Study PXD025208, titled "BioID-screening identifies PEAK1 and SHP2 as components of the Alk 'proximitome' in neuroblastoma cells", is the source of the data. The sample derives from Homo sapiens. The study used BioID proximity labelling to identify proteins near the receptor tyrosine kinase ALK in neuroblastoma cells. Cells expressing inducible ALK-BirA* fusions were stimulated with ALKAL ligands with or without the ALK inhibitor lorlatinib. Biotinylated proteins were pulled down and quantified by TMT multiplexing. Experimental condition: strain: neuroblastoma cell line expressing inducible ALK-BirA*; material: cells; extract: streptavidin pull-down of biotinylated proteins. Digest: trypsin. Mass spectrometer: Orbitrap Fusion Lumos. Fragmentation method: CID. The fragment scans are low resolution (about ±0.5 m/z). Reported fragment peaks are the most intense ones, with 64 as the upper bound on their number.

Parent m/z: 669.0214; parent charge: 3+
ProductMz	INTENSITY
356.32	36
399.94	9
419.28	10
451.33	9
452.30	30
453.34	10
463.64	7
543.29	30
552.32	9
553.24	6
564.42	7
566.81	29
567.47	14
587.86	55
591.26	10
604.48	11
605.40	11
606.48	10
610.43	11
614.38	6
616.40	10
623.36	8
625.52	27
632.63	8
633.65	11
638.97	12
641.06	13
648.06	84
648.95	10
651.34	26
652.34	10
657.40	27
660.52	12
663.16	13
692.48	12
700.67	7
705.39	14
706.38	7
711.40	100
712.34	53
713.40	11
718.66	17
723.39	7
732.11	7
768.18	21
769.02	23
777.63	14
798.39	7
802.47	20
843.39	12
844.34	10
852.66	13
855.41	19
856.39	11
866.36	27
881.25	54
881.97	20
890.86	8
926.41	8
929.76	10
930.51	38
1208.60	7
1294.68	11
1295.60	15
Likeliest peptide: LLGPAPGVSWTAGSPAPAEAR
Confidence: 0.90
Chemical formula: C90H141N25O27
Calculated monoisotopic mass: 2004.0429 Da
Bond coverage: 9 of 20
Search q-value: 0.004
Fragment annotation: 356.32 (y7++), 399.94 (y8++), 452.30 (b5+), 453.34 (b5+ M+1), 463.64 (y10++), 543.29 (y5+), 566.81 (b12-H2O++), 604.48 (b13++), 614.38 (y6+), 638.97 (b14-H2O++), 648.06 (b14++), 663.16 (prec-H2O+++), 700.67 (y14++), 705.39 (b8+), 706.38 (b8+ M+1), 711.40 (y7+), 712.34 (y7+ M+1), 732.11 (b16++), 777.63 (y16++), 798.39 (y8+), 855.41 (y9+), 856.39 (y9+ M+1), 926.41 (y10+), 1294.68 (b14+)